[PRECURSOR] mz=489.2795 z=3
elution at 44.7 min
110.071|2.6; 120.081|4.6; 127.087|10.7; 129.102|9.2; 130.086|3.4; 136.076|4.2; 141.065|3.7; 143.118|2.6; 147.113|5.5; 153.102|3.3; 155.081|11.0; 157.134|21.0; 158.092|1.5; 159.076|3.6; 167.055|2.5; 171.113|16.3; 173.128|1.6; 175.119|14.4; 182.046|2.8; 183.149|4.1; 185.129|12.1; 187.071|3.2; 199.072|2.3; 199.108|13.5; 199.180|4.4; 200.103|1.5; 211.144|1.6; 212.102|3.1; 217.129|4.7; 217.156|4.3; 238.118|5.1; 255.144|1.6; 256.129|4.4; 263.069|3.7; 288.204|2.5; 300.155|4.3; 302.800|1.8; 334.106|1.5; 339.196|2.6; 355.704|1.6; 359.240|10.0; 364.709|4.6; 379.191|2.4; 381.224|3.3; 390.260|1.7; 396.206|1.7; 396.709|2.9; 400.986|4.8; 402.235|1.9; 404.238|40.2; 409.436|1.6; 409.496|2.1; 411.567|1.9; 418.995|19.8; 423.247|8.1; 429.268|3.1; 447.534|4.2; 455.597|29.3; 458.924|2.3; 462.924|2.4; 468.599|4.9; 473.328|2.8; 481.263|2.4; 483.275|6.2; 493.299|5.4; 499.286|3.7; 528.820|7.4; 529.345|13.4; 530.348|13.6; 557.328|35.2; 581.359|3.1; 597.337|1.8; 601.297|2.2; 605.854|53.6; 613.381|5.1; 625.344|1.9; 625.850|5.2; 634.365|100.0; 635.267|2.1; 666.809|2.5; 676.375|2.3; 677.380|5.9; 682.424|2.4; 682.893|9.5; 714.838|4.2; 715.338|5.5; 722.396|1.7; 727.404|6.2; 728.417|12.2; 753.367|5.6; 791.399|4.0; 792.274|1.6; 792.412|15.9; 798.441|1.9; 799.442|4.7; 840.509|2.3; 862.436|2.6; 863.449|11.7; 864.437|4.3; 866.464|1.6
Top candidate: TPGPGAQSALRALAR [0.99]
Modified residues: none; Formula: C62H108N22O19; Calculated mass: 1464.8161 Da; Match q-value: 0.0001; Species: Mus musculus; Order taken from the database: S8-A12, L13-A14
Peak identities:
634.365,y13^2
605.854,y12^2
404.238,y12^3
557.328,y11^2
455.597,y14^3
157.134,internal AL-CO
171.113,a2
175.119,y1
199.108,b2
185.129,internal AL
155.081,internal PG
127.087,internal PG-CO
359.240,y3
682.893,y14^2
423.247,y13^3
528.820,y10^2
483.275,prec-H2O^3
493.299,y9^2
625.850,y13-NH3^2
238.118,b3-H2O
256.129,b3
141.065,internal SA-H2O
159.076,internal SA
212.102,internal GPG
429.268,y8^2
862.436,b10-H2O
840.509,y8-NH3
597.337,y12-NH3^2
200.103,internal AQ
158.092,y1-NH3

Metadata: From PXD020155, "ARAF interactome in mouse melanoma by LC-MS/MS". This sample is of Mus musculus origin. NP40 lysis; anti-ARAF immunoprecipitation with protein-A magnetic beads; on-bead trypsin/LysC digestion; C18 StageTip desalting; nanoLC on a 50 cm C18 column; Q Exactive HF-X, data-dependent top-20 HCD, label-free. Sample conditions: strain: NRAS-mutated mouse melanoma cells; material: cultured melanoma cells; medium: HAM F-12 with 10% fetal bovine serum; extract: anti-ARAF immunoprecipitation, on-bead tryptic digest. Proteins were proteolysed with trypsin. Spectra were acquired by HCD fragmentation; the instrument was Q Exactive HF-X.